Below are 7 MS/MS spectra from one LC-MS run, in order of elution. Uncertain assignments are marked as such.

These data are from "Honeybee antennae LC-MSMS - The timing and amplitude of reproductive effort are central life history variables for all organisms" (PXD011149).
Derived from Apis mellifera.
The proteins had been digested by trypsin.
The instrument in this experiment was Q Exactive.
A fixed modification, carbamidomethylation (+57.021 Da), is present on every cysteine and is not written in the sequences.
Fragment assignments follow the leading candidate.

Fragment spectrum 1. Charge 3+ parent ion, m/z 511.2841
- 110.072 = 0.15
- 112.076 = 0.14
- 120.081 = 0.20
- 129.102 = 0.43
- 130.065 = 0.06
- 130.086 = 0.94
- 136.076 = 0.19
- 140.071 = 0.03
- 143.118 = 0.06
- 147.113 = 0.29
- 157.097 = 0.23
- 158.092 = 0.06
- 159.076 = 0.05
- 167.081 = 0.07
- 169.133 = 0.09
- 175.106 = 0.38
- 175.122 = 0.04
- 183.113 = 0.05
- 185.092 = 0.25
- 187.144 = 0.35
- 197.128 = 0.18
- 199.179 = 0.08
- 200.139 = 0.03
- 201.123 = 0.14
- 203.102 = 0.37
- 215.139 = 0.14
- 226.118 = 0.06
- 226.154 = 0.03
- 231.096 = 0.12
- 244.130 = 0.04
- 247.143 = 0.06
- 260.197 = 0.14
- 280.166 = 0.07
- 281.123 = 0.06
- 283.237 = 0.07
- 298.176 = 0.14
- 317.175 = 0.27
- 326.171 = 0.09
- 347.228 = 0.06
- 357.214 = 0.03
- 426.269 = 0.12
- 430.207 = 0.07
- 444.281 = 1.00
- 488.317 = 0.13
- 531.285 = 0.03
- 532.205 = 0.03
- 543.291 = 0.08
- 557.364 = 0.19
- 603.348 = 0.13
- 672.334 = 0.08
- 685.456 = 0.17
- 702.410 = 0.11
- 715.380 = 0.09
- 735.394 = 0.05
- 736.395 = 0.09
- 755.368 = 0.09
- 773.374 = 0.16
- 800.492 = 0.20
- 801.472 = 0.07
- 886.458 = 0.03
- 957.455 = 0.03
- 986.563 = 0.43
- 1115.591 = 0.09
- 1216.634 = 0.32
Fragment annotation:
m/z 147.113: y1
m/z 260.197: y2
m/z 347.228: y3
m/z 444.281: y4
m/z 557.364: y5
m/z 685.456: y6
m/z 800.492: y7
m/z 986.563: y8
m/z 1115.591: y9
m/z 1216.634: y10
m/z 203.102: b2
m/z 129.102: y1-18
m/z 130.086: y1-17
m/z 426.269: y4-18
m/z 185.092: b2-18
m/z 298.176: b3-18
m/z 957.455: b8-18
m/z 175.106: a2
m/z 183.113: internal-SI-18
m/z 187.144: internal-TL-28
m/z 197.128: internal-TL-18
m/z 201.123: internal-SI
m/z 215.139: internal-TL
m/z 231.096: internal-TE
m/z 244.130: internal-DK
m/z 357.214: internal-DKI
m/z 430.207: internal-WDK
m/z 532.205: internal-TEWD
m/z 543.291: internal-WDKI
Top candidate: TTLTEWDKIPSIK
Reliability: 0.99
Close rivals: none close
Elemental formula: C70H114N16O22

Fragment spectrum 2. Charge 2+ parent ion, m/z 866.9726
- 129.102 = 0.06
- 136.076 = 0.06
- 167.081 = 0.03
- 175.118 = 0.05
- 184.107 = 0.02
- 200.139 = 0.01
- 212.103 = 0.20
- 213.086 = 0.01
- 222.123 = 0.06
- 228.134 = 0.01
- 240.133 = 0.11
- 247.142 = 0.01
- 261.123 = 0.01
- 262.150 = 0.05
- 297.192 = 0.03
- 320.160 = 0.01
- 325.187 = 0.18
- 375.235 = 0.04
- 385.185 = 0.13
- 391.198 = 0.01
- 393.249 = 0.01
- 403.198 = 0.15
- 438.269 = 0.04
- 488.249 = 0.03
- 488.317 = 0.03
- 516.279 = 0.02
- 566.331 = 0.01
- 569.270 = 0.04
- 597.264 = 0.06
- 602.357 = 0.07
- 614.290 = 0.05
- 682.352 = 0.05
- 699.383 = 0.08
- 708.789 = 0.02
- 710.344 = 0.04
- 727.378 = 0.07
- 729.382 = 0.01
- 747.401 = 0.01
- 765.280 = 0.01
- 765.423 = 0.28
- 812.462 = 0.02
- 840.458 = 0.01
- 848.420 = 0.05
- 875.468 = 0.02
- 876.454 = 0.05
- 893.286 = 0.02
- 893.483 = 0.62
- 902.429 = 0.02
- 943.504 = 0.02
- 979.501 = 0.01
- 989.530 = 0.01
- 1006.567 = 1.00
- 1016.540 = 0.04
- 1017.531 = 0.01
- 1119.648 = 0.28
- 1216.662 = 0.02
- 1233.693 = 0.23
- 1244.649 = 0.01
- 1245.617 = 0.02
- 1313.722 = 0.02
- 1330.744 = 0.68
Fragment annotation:
m/z 175.118: y1
m/z 262.150: y2
m/z 375.235: y3
m/z 488.317: y4
m/z 602.357: y5
m/z 765.423: y6
m/z 893.483: y7
m/z 1006.567: y8
m/z 1119.648: y9
m/z 1233.693: y10
m/z 1330.744: y11
m/z 747.401: y12^2
m/z 240.133: b2
m/z 403.198: b3
m/z 614.290: b5
m/z 727.378: b6
m/z 840.458: b7
m/z 1245.617: b10
m/z 875.468: y7-18
m/z 876.454: y7-17
m/z 989.530: y8-17
m/z 1216.662: y10-17
m/z 1313.722: y11-17
m/z 222.123: b2-18
m/z 385.185: b3-18
m/z 597.264: b5-17
m/z 710.344: b6-17
m/z 699.383: a6
m/z 812.462: a7
m/z 184.107: internal-PN-28
m/z 200.139: internal-NI-28
m/z 212.103: internal-PN
m/z 228.134: internal-NI
m/z 261.123: internal-YP
m/z 325.187: internal-PNI
m/z 391.198: internal-YNI
m/z 438.269: internal-PNII
m/z 488.249: internal-YPNI
m/z 566.331: internal-PNIIQ
m/z 136.076: Imm-Y
Top candidate: (-17.03)-QKYPNIIQYNIISR
Reliability: 0.99
Close rivals: none close
Elemental formula: C80H125N21O22

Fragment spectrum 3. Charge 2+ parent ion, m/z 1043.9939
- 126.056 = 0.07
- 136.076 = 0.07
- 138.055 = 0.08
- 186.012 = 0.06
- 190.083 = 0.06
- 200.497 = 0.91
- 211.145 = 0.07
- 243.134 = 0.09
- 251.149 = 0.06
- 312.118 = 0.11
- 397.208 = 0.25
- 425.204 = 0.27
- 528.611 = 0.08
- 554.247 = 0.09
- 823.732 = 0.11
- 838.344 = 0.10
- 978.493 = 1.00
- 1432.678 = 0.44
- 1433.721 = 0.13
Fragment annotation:
m/z 978.493: y9
m/z 312.118: b3
m/z 425.204: b4
m/z 554.247: b5
m/z 397.208: a4
m/z 211.145: internal-PL
m/z 243.134: internal-EI
Top candidate: (-17.03)-QAEIETPLEDPSTGDQVFK
Reliability: 0.90
Close rivals: none close
Elemental formula: C91H139N21O35

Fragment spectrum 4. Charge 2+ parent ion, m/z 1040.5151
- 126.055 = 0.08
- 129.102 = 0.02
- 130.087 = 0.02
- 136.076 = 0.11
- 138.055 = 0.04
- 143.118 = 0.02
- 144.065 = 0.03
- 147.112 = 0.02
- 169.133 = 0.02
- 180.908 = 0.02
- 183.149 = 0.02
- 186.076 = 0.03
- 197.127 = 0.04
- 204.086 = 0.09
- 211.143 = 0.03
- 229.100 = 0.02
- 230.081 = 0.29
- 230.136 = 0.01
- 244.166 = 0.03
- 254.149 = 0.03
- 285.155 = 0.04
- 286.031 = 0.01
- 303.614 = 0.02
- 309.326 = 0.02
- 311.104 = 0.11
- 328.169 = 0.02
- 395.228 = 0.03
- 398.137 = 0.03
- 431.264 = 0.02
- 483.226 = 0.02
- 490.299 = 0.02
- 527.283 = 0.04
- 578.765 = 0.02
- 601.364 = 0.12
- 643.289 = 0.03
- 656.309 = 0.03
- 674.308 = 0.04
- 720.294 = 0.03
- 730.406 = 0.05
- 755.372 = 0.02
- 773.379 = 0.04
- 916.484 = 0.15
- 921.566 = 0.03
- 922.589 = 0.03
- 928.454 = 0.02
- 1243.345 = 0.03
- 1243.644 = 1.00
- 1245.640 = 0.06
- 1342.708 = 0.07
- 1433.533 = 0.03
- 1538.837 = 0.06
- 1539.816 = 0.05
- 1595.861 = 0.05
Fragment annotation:
m/z 147.112: y1
m/z 431.264: y4
m/z 601.364: y6
m/z 730.406: y7
m/z 916.484: y8
m/z 1243.644: y11
m/z 1342.708: y12
m/z 1538.837: y14
m/z 1595.861: y15
m/z 311.104: b2
m/z 398.137: b3
m/z 129.102: y1-18
m/z 130.087: y1-17
m/z 674.308: b7-64
m/z 720.294: b7-18
m/z 773.379: b8-64
m/z 169.133: internal-PV-28
m/z 197.127: internal-PV
m/z 229.100: internal-PM
m/z 254.149: internal-GPV
m/z 285.155: internal-GLN
m/z 328.169: internal-VPM
m/z 643.289: internal-PMVWE
m/z 136.076: Imm-Y
Top candidate: YM(+15.99)SSGPVVPMVWEGLNAVK
Reliability: 0.99
Close rivals: none close
Elemental formula: C94H146N22O27S2

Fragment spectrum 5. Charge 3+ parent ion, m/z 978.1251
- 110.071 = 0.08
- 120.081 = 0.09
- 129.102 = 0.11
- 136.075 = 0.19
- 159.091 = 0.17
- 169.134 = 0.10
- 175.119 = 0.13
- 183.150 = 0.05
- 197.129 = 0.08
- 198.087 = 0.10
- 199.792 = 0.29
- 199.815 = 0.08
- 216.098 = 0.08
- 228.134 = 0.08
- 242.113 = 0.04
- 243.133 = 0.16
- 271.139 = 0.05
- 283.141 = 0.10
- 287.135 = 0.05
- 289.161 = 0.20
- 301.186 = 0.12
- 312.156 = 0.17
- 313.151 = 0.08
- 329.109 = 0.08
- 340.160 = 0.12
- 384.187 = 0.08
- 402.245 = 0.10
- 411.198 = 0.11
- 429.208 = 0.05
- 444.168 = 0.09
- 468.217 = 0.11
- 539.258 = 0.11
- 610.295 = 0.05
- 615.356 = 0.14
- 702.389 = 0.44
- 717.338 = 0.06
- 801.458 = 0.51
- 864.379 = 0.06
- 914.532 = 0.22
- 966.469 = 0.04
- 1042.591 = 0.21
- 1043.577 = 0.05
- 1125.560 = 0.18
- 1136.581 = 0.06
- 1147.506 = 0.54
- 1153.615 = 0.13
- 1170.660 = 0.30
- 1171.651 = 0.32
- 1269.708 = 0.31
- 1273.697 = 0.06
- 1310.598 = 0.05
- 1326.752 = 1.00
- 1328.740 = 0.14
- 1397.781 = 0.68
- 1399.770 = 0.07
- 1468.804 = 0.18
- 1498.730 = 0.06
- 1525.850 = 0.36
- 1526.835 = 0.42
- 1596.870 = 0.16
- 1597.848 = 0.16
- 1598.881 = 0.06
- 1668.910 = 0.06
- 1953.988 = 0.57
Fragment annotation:
m/z 864.379: y7
m/z 1147.506: y9
m/z 1310.598: y10
m/z 702.389: b6
m/z 1125.560: b10
m/z 129.102: y1-18
m/z 110.071: Imm-H
m/z 136.075: Imm-Y
m/z 159.091: Imm-W
Top candidate: SPYLLQHATNPVDWYPWCDEALEK
Reliability: 0.60
Close rivals: none close

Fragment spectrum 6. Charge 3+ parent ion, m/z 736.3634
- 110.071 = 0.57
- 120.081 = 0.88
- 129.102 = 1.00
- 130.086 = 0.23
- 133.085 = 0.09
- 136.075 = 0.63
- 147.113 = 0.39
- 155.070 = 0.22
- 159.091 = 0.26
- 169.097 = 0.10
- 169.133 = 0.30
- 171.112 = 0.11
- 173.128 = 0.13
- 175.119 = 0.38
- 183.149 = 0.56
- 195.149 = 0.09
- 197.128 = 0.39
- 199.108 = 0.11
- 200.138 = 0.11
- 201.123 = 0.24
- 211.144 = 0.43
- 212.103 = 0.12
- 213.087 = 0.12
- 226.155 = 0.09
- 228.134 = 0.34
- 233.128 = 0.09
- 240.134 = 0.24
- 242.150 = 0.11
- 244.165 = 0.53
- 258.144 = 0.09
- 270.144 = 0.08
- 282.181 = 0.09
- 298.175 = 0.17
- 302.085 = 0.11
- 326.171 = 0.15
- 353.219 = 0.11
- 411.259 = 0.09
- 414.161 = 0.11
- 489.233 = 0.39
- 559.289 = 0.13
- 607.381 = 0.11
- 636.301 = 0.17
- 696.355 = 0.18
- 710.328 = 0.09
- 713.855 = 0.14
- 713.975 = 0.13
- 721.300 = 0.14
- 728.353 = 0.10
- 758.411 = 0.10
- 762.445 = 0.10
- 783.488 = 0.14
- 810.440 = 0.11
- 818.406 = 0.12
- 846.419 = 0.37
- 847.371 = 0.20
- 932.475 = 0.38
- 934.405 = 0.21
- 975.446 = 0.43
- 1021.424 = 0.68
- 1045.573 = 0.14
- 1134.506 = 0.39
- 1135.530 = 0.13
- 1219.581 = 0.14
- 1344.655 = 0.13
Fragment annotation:
m/z 175.119: y1
m/z 847.371: y6
m/z 934.405: y7
m/z 1021.424: y8
m/z 1134.506: y9
m/z 1344.655: y11
m/z 228.134: b2
m/z 200.138: a2
m/z 411.259: internal-PLLS
m/z 489.233: internal-PLYD
m/z 636.301: internal-PLYDF
m/z 120.081: Imm-F
m/z 136.075: Imm-Y
Top candidate: LNPLYDFPLLSSTCTYFR
Reliability: 0.90
Close rivals: none close
Elemental formula: C103H151N23O29S

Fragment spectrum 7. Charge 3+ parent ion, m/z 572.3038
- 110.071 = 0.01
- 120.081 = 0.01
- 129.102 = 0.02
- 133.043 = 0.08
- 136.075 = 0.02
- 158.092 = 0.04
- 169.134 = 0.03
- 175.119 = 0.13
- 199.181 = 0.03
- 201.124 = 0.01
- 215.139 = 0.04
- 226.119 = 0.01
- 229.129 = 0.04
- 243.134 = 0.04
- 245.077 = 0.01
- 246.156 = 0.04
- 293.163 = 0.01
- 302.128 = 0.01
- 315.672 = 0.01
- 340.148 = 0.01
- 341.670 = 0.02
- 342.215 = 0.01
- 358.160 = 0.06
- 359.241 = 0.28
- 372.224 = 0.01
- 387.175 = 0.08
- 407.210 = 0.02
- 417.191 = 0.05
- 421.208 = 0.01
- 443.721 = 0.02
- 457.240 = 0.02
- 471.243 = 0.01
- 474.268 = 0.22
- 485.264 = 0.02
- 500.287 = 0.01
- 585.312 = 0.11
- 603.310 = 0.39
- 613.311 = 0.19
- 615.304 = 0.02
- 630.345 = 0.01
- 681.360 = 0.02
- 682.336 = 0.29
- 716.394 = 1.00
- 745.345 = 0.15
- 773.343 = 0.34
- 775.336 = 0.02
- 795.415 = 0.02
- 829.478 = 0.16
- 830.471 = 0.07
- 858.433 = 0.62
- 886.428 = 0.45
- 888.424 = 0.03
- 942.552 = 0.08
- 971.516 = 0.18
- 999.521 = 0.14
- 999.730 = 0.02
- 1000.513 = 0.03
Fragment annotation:
m/z 175.119: y1
m/z 246.156: y2
m/z 359.241: y3
m/z 474.268: y4
m/z 603.310: y5
m/z 716.394: y6
m/z 829.478: y7
m/z 417.191: b3
m/z 613.311: b5
m/z 773.343: b6
m/z 387.175: b6^2
m/z 886.428: b7
m/z 443.721: b7^2
m/z 999.521: b8
m/z 158.092: y1-17
m/z 229.129: y2-17
m/z 342.215: y3-17
m/z 457.240: y4-17
m/z 745.345: a6
m/z 858.433: a7
m/z 971.516: a8
m/z 215.139: internal-LE-28
m/z 243.134: internal-LE
m/z 245.077: internal-ED
m/z 340.148: internal-LED-18
m/z 358.160: internal-LED
m/z 471.243: internal-ILED
m/z 500.287: internal-CLIL
m/z 133.043: Imm-C(cam)
Top candidate: MERPVCLILEDLAR
Reliability: 0.99
Close rivals: none close
Elemental formula: C73H127N21O22S2